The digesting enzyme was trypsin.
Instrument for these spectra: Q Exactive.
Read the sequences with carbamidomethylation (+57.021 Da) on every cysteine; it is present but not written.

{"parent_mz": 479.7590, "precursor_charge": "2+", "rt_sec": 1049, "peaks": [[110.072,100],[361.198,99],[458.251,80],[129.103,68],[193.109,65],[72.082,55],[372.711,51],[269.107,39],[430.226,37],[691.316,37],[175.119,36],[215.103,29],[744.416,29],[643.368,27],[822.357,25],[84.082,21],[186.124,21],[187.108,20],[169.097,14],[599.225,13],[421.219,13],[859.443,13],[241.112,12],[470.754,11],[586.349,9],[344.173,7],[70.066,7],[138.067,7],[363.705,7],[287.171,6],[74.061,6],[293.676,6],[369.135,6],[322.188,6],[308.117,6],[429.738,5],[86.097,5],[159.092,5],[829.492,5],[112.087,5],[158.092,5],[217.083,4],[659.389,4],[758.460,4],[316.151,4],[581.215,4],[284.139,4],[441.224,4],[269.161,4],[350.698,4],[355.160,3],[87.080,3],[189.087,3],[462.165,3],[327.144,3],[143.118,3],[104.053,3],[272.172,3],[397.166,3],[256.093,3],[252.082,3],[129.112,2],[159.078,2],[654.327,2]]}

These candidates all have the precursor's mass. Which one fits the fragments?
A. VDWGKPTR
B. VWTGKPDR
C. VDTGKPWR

VDTGKPWR, choice C.

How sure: confident, 99%
Peak assignments: 70.066 (imm(P)) | 72.082 (imm(V)) | 74.061 (imm(T)) | 84.082 (imm(K-NH3)) | 112.087 (imm(R-NH3)) | 129.112 (imm(R)) | 158.092 (y1-NH3) | 159.078 (internal TG) | 159.092 (imm(W)) | 175.119 (y1) | 186.124 (internal GK) | 187.108 (a2) | 189.087 (internal DT-CO) | 215.103 (b2) | 217.083 (internal DT) | 269.161 (internal TGK-H2O) | 284.139 (internal PW) | 287.171 (internal TGK) | 293.676 (y4²⁺) | 316.151 (b3) | 322.188 (y5²⁺) | 344.173 (y2-NH3) | 355.160 (b4-H2O) | 361.198 (y2) | 363.705 (y6-H2O²⁺) | 372.711 (y6²⁺) | 421.219 (y7-H2O²⁺) | 430.226 (y7²⁺) | 441.224 (y3-NH3) | 458.251 (y3) | 470.754 (precursor-H2O²⁺) | 586.349 (y4) | 643.368 (y5) | 744.416 (y6) | 859.443 (y7)
Probable second peptide in the scan: HMGASDWR (2+), giving 269.107 (b2) | 397.166 (b4) | 599.225 (b6) | 691.316 (y6) | 822.357 (y7)